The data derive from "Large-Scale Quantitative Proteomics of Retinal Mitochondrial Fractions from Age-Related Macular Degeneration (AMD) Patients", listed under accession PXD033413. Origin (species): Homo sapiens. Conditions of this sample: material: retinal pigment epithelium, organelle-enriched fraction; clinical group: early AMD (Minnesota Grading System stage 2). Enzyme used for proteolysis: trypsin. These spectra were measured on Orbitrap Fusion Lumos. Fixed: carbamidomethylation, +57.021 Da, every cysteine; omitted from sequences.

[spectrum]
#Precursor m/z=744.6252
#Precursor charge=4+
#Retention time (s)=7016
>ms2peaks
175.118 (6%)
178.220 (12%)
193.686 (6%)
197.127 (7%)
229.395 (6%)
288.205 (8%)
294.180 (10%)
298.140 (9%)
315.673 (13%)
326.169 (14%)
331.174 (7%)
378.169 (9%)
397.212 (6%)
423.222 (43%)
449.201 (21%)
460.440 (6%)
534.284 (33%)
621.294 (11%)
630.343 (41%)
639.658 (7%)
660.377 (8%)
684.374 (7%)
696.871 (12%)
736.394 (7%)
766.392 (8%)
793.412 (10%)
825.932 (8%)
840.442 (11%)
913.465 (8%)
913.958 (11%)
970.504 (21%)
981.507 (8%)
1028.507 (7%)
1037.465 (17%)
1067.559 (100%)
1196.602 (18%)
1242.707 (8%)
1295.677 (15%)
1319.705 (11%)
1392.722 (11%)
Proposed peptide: DVYAIKPGHPLQPDFFLDEYPEAVSK
Estimated confidence: very likely
Modifications: none | Intensity explained: 28% | Backbone bonds with an ion: 9 of 25 | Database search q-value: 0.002 | Protein: Hydroxysteroid dehydrogenase-like protein 2 (HSDL2, Q6YN16) | Protein positions: 258-283 | Species: Homo sapiens | Specificity: one end was not made by the enzyme | Residues whose order the peaks leave open: D1-Y3, I5-H9, P10-Q12, P13-D14, D18-E19, P21-K26
Fragment ions:
int. PEA	298.140
y6^2	315.673
b3	378.169
y7^2	397.212
b4	449.201
y6	630.343
b14^2	766.392
y7	793.412
b16^2	913.465
b9	981.507
y9	1037.465
b12	1319.705